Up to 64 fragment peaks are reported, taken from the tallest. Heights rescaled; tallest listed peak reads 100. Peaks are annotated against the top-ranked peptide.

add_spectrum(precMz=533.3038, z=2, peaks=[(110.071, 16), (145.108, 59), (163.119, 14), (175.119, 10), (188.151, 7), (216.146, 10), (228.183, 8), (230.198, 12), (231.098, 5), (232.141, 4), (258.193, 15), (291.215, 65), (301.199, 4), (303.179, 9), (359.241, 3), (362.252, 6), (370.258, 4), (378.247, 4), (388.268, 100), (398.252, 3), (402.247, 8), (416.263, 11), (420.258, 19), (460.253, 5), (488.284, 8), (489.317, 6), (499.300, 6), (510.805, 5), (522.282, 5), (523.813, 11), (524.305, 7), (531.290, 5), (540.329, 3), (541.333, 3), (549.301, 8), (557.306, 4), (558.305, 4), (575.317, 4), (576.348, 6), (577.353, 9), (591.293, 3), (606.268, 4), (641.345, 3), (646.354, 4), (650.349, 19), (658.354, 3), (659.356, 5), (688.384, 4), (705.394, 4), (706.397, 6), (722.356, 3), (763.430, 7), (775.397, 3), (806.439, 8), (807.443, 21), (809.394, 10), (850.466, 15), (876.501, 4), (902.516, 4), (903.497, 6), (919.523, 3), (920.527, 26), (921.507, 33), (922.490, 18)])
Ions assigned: 145.108 [whole tag]; 188.151 [a1]; 216.146 [b1]; 231.098 [int(TE)]; 291.215 [y1]; 303.179 [b2]; 388.268 [a3]; 398.252 [b3-H2O]; 402.247 [y2-H2O]; 416.263 [b3]; 420.258 [y2]; 499.300 [b4-H2O]; 524.305 [prec-H2O^2+]; 531.290 [y3-H2O]; 549.301 [y3]; 646.354 [b5]; 650.349 [y4]; 763.430 [y5]; 775.397 [b6]; 850.466 [y6]
Best hit: (+144.10)-ASLTEEK(+144.10), probability 99%
PTMs: an iTRAQ 4-plex tag on the N-terminus and an iTRAQ 4-plex tag on K7; Elemental formula: C40[13C]6H80N10[15N]2O16; Theoretical neutral mass: 1064.5957 Da; Precursor error: -2.5 ppm; Intensity explained: 52%; Backbone bonds with an ion: 6 of 6; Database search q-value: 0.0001

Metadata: This sample is of Mus musculus origin. Experimental condition: material: sperm; itraq mix: Cmtm4 knockout and wild type. The protein sample was treated with trypsin for digestion. The mass spectrometer was Q Exactive.